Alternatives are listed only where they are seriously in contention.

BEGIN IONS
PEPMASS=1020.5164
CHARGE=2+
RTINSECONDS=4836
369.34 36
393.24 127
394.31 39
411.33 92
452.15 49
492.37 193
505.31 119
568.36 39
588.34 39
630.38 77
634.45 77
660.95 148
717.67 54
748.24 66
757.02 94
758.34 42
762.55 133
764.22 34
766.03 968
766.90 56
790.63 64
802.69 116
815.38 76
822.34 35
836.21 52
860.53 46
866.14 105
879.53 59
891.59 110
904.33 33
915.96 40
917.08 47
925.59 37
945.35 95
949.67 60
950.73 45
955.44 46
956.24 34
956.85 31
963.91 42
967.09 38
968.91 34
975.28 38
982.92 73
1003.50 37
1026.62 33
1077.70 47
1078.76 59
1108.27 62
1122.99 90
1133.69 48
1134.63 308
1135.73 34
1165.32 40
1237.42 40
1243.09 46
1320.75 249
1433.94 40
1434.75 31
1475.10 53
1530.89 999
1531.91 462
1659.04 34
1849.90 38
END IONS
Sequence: [-17.0265]-QVVTVPLGEGGEEKESGVSR
Conf.: 0.99
Elemental formula: C86H142N24O33
Calculated mass: 2039.0171 Da
Intensity explained: 67%
Cleavages seen: 11 of 19
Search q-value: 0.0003
Protein: ArNOG04375 family protein (HVO_0421, D4GRW2)
Taxon: Haloferax volcanii
Measured neutral mass: 2039.018 Da
Matched peaks: 1530.89: y15, 766.03: y15^2, 1531.91: y15 M+1, 1134.63: y11, 1320.75: y13, 492.37: b5-18, 660.95: y13^2, 762.55: y7, 393.24: b4-18, 505.31: y5, 891.59: y8, 866.14: y17^2, 757.02: y15-18^2, 411.33: b4, 634.45: y6, 717.67: y14^2, 1077.70: y10, 1433.94: y14, 1135.73: y11 M+1, 1434.75: y14 M+1

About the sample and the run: Sample from Haloferax volcanii. Sample details: material: cytoplasmic extract, nickel affinity eluate; extract: His6-tag co-affinity isolation, tryptic digest. Protease: trypsin. Fragmentation was carried out by CID, with LTQ Orbitrap Velos as the instrument. Fragments were measured at unit resolution, so match them within 0.5 m/z.